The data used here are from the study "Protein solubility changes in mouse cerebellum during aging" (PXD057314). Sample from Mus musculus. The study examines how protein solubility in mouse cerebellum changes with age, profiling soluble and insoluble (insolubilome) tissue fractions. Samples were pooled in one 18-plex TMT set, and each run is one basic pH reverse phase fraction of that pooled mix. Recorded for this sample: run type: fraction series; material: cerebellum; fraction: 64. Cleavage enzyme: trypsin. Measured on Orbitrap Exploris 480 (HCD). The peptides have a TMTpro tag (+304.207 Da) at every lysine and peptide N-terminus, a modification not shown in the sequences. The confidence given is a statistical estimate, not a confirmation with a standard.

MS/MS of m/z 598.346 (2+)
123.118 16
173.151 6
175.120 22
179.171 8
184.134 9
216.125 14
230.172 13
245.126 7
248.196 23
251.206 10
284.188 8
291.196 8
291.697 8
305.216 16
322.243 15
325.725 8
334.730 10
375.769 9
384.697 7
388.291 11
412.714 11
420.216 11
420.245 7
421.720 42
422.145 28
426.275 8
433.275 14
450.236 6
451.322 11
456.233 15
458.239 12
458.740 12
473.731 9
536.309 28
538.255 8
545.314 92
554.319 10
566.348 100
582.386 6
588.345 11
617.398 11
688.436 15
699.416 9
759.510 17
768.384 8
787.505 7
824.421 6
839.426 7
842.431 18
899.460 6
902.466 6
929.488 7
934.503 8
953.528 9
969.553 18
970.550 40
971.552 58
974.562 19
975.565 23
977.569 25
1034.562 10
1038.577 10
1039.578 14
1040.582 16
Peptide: QIAAVM[Oxidation]SR (prob. 0.90)
Monoisotopic mass: 1194.6715 Da
Explained intensity: 21%
Bonds covered: 5 of 7
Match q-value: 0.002
Taxon: Mus musculus
Stretches of unproven order: I2-A3, M6-S7
Assignments: [(175.120, "y1 +R"), (433.275, "b1 +Q"), (617.398, "b3 +IA"), (688.436, "b4 +A"), (787.505, "b5 +V"), (245.126, "y2-17"), (699.416, "y7-64"), (759.510, "a5"), (566.348, "prec-64^2+"), (305.216, "intact tag")]